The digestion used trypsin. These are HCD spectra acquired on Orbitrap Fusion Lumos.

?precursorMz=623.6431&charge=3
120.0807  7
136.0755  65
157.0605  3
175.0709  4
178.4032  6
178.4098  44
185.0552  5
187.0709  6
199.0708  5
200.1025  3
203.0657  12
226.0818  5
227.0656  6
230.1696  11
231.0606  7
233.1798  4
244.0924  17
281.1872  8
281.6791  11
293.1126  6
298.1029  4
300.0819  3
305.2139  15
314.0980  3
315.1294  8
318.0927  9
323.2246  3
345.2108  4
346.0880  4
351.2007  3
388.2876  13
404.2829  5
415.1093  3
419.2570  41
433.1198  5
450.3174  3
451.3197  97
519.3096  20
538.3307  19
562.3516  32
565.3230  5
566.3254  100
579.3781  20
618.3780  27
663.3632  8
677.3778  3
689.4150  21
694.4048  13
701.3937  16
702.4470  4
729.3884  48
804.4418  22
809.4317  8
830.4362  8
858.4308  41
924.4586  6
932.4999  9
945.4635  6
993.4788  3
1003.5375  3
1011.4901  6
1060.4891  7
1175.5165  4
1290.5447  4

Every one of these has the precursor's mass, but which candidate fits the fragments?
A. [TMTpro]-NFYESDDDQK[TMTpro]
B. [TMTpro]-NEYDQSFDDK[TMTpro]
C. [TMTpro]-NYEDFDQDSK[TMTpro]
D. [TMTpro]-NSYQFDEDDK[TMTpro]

A, which is [TMTpro]-NFYESDDDQK[TMTpro].

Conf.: almost certain, 99%
Peak labels:
120.0807	Imm-F
136.0755	Imm-Y
175.0709	int. SD-CO
185.0552	int. SD-H2O
203.0657	int. SD
231.0606	int. DD
244.0924	int. DQ
281.6791	y2-NH3++
293.1126	int. YE
300.0819	int. SDD-H2O
305.2139	whole tag
318.0927	int. SDD
346.0880	int. DDD
419.2570	b1
433.1198	int. SDDD
451.3197	y1
538.3307	a2
562.3516	y2-NH3
566.3254	b2
579.3781	y2
677.3778	y3-NH3
694.4048	y3
701.3937	a3
729.3884	b3
809.4317	y4
830.4362	a4
858.4308	b4
924.4586	y5
945.4635	b5
993.4788	y6-H2O
1011.4901	y6
1060.4891	b6
1175.5165	b7
1290.5447	b8